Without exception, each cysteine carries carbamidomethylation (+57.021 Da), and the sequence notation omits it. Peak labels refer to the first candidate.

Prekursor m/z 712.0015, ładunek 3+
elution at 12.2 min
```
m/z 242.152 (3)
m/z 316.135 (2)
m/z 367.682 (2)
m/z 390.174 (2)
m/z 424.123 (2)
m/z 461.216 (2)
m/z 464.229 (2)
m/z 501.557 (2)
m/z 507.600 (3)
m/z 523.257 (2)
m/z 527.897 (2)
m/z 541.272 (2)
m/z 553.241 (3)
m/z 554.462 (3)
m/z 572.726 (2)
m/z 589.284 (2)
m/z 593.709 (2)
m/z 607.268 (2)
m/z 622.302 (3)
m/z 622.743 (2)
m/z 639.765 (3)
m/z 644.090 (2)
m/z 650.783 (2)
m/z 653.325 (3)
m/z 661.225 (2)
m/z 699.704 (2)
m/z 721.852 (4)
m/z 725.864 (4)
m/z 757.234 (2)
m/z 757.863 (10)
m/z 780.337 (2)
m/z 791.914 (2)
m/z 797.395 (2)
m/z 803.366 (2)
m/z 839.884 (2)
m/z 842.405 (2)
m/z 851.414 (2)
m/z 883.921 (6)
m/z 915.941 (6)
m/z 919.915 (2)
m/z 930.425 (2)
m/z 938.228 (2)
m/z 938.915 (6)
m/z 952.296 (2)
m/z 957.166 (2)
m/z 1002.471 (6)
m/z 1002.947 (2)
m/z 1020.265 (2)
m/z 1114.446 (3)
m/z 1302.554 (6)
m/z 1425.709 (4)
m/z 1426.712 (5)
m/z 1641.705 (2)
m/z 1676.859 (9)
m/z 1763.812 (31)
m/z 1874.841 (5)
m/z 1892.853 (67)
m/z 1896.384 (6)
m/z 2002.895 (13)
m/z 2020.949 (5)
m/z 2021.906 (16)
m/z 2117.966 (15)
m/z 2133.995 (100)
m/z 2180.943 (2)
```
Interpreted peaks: 541.272 y4, 797.395 y6, 721.852 y11^2, 1763.812 y14, 1892.853 y15, 242.152 b2, 930.425 b15^2, 523.257 y4-H2O, 1874.841 y15-H2O, 2002.895 y16-H2O, 803.366 b7-H2O, 2133.995 precursor, 390.174 EIM(+15.99) internal
Leading candidate: LQESYAEIM(+15.99)QQQQEHQK
Estimated confidence: probable, 90%
Other possibilities: none found
Calculated monoisotopic mass: 2132.9797 Da | Precursor error: +1.4 ppm | Explained intensity: 56% | Backbone bonds with an ion: 6 of 16 | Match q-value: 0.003 | Observed mass: 2132.983 Da | Order not fixed by the main ion series: L1-Q2, S4-A6, E7-Q11, E14-H15, Q16-K17

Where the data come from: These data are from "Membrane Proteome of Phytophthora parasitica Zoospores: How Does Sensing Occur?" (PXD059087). Organism of origin: Phytophthora nicotianae. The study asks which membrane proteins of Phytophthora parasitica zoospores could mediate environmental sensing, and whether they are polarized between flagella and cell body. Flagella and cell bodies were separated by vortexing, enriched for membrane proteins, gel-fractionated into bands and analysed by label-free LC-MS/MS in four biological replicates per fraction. Sample details: material: zoospore flagella membrane fraction; time: zoospore stage; medium: V8 liquid medium, then 2% water agar for 7 days, zoospores released in water; extract: membrane-enriched (Mem-PER), SDS-PAGE gel band in-gel tryptic digest. Protease for the digest: trypsin. Run on timsTOF Pro.